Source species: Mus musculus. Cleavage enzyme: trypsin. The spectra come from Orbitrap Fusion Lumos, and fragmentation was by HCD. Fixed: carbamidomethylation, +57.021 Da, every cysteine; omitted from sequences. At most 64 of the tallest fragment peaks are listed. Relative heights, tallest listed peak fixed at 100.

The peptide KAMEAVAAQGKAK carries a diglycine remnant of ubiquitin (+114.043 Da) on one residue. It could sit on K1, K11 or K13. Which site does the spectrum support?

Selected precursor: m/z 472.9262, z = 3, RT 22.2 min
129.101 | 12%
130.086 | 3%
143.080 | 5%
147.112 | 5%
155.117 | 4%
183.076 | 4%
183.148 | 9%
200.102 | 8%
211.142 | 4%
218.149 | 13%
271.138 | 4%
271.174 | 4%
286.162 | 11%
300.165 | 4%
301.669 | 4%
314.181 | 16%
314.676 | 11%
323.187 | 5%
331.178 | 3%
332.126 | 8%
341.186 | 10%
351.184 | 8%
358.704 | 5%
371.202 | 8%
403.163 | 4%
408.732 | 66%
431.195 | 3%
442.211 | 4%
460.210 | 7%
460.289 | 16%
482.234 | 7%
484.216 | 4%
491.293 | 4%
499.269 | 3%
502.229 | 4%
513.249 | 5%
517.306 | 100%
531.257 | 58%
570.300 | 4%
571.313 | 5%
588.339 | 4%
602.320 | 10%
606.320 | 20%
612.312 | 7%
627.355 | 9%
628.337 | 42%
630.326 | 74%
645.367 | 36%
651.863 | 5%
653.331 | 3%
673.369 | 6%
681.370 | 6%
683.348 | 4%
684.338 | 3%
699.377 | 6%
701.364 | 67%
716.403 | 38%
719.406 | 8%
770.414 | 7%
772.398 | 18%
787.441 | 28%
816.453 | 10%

The assignment to K11 agrees with y1 at 147.112 and y2 at 218.149, while the assignment to K13 does not. With the modification on K11 there is a fit to y4 at 517.306, b6 at 630.326 and b7 at 701.364; with it on K1 there is not. The modification is assigned to K11: KAMEAVAAQGK[GG]AK.

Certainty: 99%
Peak annotations:
m/z 129.10: y1-H2O
m/z 130.09: y1-NH3
m/z 143.08: int(AA)
m/z 147.11: y1
m/z 200.10: int(AQ)
m/z 218.15: y2
m/z 271.14: int(AAQ)
m/z 300.17: int(GK[GG])
m/z 314.18: int(K[GG]A)
m/z 314.68: y5-NH3^2
m/z 323.19: y5^2
m/z 331.18: b3
m/z 332.13: int(AME)
m/z 351.18: b7^2
m/z 358.70: y6^2
m/z 371.20: int(GK[GG]A)
m/z 403.16: int(AMEA)
m/z 431.20: int(MEAV)
m/z 442.21: b4-H2O
m/z 460.29: y3
m/z 513.25: b5-H2O
m/z 517.31: y4
m/z 531.26: b5
m/z 612.31: b6-H2O
m/z 628.34: y5-NH3
m/z 630.33: b6
m/z 645.37: y5
m/z 673.37: a7
m/z 683.35: b7-H2O
m/z 684.34: b7-NH3
m/z 699.38: y6-NH3
m/z 701.36: b7
m/z 716.40: y6
m/z 770.41: y7-NH3
m/z 772.40: b8
m/z 787.44: y7